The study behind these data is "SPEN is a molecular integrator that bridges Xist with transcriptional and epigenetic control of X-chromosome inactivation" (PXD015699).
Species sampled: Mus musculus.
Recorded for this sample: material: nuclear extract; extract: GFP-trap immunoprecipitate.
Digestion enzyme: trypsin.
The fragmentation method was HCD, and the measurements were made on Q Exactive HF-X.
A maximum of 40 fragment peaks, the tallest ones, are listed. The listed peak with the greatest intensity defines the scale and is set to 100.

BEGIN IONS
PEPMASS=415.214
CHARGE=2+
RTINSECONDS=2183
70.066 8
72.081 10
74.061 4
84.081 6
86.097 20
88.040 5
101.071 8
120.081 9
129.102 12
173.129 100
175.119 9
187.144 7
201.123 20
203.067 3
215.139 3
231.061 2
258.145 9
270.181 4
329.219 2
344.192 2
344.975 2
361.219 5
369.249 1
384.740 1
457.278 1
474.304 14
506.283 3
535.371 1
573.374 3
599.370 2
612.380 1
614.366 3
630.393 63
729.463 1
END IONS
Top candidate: no peptide assigned